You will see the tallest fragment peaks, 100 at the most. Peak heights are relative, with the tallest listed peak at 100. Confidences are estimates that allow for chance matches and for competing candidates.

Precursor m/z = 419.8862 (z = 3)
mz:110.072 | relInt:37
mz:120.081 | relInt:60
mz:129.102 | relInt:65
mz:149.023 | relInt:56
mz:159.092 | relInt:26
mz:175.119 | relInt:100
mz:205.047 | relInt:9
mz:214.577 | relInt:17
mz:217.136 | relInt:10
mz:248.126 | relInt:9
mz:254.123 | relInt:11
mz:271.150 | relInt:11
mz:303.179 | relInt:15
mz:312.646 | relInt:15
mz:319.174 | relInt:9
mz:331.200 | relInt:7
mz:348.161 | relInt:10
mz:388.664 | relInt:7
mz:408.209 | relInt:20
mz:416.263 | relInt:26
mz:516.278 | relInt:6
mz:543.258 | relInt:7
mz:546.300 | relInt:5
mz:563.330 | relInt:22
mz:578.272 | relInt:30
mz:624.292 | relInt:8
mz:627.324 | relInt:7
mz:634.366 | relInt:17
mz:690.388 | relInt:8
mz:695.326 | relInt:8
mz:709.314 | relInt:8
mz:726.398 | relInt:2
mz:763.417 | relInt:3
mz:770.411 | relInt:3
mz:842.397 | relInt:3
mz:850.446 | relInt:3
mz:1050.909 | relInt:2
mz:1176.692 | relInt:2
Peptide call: NRHSEAFLQR
Chance of being right: 0.99
Runners-up: none
PTMs: none
Formula: C53H84N20O16
Theoretical neutral mass: 1256.6374 Da
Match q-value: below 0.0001
Protein's organism: Mus musculus
Annotated peaks:
175.119,y1+
303.179,y2+
416.263,y3+
563.330,y4+
634.366,y5+
763.417,y6+
850.446,y7+
271.150,b2+
408.209,b3+
248.126,b4++
624.292,b5+
312.646,b5++
695.326,b6+
348.161,b6++
842.397,b7+
546.300,y4-NH3+
254.123,b2-NH3+
110.072,immonium H
120.081,immonium F

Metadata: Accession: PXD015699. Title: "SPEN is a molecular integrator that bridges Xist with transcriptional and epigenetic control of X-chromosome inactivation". Sample origin: Mus musculus. Experimental condition: material: nuclear extract; extract: GFP-trap immunoprecipitate. Cleaved with trypsin. Measured on Q Exactive HF-X (HCD).